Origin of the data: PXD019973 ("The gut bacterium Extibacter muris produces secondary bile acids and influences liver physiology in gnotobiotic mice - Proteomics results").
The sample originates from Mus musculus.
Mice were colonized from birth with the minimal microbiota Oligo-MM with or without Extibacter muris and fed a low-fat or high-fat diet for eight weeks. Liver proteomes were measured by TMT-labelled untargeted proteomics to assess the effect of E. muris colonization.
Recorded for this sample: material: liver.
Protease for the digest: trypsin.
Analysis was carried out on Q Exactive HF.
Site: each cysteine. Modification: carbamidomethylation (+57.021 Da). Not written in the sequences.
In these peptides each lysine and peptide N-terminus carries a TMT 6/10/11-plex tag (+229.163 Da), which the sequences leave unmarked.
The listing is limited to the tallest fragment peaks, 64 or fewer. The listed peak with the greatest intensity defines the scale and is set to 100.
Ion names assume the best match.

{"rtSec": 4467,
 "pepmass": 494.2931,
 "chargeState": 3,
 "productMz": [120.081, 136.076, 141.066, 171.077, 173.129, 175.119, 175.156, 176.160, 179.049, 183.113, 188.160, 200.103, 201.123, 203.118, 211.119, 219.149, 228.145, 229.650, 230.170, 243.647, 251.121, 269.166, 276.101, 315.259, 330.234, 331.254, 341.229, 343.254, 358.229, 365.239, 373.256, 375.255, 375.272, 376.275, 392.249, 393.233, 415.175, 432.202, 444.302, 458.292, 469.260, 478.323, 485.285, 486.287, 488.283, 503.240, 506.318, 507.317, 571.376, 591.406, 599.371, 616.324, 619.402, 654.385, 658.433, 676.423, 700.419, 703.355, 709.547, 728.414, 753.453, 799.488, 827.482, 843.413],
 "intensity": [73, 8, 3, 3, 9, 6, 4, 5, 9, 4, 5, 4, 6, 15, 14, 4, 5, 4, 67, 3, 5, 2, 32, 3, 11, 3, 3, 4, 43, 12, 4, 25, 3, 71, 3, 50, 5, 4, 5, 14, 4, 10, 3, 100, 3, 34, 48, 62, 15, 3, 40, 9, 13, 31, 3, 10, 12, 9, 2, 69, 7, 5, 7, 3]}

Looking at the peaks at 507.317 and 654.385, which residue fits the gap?
The gap is 147.068, which matches phenylalanine (F), residue mass 147.068.

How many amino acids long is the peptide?
Its length is 8 residues.

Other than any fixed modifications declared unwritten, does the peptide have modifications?
No.

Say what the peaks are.
376.275 is y1+ +K, 507.317 is y2+ +M, 654.385 is y3+ +F, 753.453 is y4+ +V, 358.229 is b1+ +Q, 486.287 is b2+ +Q, 599.371 is b3+ +L, 728.414 is b4+ +E, 827.482 is b5+ +V, 469.260 is b2-NH3+, 330.234 is a1+, 458.292 is a2+, 571.376 is a3+, 700.419 is a4+, 799.488 is a5+, 488.283 is prec-H2O+++, 120.081 is imm(F), 230.170 is cleaved tag

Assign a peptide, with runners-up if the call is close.
1. QQLEVFMK	firm

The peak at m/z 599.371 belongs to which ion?
The ion at m/z 599.371 is b3+, corresponding to the first 3 residues (QQL), charge 1+.

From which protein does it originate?
Betaine--homocysteine S-methyltransferase 1 (Bhmt, O35490), residues 143 to 150 (other genes whose proteins hold it: 1).

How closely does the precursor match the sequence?
The calculated m/z equals 494.2914; accordingly, the error equals +3.3 ppm.